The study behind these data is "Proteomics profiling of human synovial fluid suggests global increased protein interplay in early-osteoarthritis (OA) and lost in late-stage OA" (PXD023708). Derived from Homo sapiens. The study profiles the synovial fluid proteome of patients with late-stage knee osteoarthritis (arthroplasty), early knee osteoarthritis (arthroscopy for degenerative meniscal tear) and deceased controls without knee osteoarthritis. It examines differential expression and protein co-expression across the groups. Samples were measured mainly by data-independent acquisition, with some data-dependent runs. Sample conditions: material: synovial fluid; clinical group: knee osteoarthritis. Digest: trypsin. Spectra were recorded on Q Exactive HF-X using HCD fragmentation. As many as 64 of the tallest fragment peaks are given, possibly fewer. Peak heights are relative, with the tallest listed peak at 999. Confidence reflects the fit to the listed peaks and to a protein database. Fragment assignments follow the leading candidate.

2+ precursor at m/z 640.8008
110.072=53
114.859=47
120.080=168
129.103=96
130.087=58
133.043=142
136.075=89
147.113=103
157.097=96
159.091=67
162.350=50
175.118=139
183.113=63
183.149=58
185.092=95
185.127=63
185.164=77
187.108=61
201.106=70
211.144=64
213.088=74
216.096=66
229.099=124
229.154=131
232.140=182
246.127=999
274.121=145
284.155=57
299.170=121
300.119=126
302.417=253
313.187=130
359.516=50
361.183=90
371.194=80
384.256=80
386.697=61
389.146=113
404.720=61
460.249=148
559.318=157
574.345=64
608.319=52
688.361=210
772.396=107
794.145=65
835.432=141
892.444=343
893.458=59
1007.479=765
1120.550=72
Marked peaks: 246.127 -> a2+, 1007.479 -> y9+, 892.444 -> y8+, 688.361 -> y6+, 232.140 -> y2+, 120.080 -> imm F, 559.318 -> y5+, 460.249 -> y4+, 274.121 -> b2+, 133.043 -> a1+, 835.432 -> y7+, 175.118 -> y1+, 389.146 -> b3+, 361.183 -> y3+, 1120.550 -> y10+
First choice: C[+57.0215]LDGFEVVEGR
Probability: 99%
Also possible: none
Mods: carbamidomethylation on C1; Formula: C54H85N15O19S; Calculated mass: 1279.5867 Da; Intensity explained: 56%; Bond coverage: 10 of 10; Protein: Complement C1s subcomponent (C1S, P09871); Location: 321-331; Species: Homo sapiens; Neutral mass: 1279.587 Da; Cleavage: one end was not made by the enzyme; Order not shown by the fragments: none